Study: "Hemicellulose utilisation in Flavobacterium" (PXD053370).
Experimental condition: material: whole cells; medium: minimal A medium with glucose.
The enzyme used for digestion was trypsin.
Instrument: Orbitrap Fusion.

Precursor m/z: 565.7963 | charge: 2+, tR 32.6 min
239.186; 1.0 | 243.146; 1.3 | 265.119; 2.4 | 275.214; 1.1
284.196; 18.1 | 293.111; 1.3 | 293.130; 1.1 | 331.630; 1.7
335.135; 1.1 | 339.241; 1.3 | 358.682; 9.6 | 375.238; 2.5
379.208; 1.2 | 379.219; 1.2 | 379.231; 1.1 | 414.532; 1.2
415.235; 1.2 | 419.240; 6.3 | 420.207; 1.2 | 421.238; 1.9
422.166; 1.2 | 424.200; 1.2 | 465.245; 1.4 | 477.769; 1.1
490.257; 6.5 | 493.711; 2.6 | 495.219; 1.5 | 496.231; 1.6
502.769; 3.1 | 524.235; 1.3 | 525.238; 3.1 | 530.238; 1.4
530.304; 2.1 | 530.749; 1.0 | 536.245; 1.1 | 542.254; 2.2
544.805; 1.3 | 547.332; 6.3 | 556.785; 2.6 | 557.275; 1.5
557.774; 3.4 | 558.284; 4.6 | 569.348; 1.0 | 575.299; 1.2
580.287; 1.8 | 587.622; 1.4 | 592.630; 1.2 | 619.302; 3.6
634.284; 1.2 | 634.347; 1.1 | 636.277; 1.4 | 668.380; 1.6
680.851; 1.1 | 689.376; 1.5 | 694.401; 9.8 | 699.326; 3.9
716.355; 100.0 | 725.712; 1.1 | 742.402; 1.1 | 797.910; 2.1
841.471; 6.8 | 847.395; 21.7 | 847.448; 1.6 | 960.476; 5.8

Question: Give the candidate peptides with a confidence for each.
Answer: {"GLLMPEDISR": "99%"}

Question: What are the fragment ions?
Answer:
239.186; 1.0 [?] | 243.146; 1.3 [?] | 265.119; 2.4 [?] | 275.214; 1.1 [?]
284.196; 18.1 [b3] | 293.111; 1.3 [?] | 293.130; 1.1 [?] | 331.630; 1.7 [?]
335.135; 1.1 [?] | 339.241; 1.3 [?] | 358.682; 9.6 [y6^2+] | 375.238; 2.5 [y3]
379.208; 1.2 [?] | 379.219; 1.2 [?] | 379.231; 1.1 [?] | 414.532; 1.2 [?]
415.235; 1.2 [b4] | 419.240; 6.3 [?] | 420.207; 1.2 [?] | 421.238; 1.9 [?]
422.166; 1.2 [?] | 424.200; 1.2 [y7^2+] | 465.245; 1.4 [?] | 477.769; 1.1 [?]
490.257; 6.5 [y4] | 493.711; 2.6 [?] | 495.219; 1.5 [?] | 496.231; 1.6 [?]
502.769; 3.1 [?] | 524.235; 1.3 [?] | 525.238; 3.1 [?] | 530.238; 1.4 [?]
530.304; 2.1 [?] | 530.749; 1.0 [?] | 536.245; 1.1 [?] | 542.254; 2.2 [?]
544.805; 1.3 [?] | 547.332; 6.3 [?] | 556.785; 2.6 [p-H2O^2+] | 557.275; 1.5 [p-NH3^2+]
557.774; 3.4 [?] | 558.284; 4.6 [?] | 569.348; 1.0 [?] | 575.299; 1.2 [?]
580.287; 1.8 [?] | 587.622; 1.4 [?] | 592.630; 1.2 [?] | 619.302; 3.6 [y5]
634.284; 1.2 [?] | 634.347; 1.1 [?] | 636.277; 1.4 [?] | 668.380; 1.6 [?]
680.851; 1.1 [?] | 689.376; 1.5 [?] | 694.401; 9.8 [?] | 699.326; 3.9 [y6-NH3]
716.355; 100.0 [y6] | 725.712; 1.1 [?] | 742.402; 1.1 [?] | 797.910; 2.1 [?]
841.471; 6.8 [?] | 847.395; 21.7 [y7] | 847.448; 1.6 [?] | 960.476; 5.8 [y8]

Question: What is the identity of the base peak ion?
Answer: The m/z 716.355 peak is y6, meaning the last 6 residues (PEDISR), charge 1+.

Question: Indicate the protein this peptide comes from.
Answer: Glutamate synthase [NADPH] large chain (NU08_2382, A0A444VXR8, Flavobacterium anhuiense), residues 242 to 251 (other genes whose proteins hold it: 2).

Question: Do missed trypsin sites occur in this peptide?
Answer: No site was missed.